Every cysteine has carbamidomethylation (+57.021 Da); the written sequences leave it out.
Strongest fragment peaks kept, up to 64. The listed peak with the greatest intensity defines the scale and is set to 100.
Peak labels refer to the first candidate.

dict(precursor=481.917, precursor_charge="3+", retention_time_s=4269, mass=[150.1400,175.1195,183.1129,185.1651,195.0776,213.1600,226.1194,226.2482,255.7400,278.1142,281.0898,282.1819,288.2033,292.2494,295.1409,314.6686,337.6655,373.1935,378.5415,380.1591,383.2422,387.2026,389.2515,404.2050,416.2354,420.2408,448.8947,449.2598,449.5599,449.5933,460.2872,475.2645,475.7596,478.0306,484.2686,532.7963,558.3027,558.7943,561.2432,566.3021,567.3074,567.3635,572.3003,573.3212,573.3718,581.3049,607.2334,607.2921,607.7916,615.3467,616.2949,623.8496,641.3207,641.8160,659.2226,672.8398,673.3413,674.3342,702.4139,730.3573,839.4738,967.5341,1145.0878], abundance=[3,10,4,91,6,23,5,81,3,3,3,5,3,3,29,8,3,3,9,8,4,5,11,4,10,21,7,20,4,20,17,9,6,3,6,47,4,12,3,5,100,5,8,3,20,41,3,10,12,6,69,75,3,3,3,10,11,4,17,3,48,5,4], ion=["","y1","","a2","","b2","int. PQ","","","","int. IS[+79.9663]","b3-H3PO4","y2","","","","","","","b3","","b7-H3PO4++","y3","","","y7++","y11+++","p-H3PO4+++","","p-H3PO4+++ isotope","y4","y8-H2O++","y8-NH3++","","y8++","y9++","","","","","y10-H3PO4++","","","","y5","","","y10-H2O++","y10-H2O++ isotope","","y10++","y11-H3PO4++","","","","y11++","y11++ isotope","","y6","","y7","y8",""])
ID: VIS[+79.9663]PQHELATLR
Certainty: firm
Formula: C60H103N18O21P
Calculated mass: 1442.7283 Da
Matched intensity: 71%
Backbone bonds with an ion: 11 of 11
Observed mass: 1442.729 Da

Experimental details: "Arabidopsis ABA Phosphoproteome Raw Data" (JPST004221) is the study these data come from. In terms of species, the sample is from Arabidopsis thaliana. For digestion, trypsin was used. Spectra were recorded on Q Exactive using HCD fragmentation.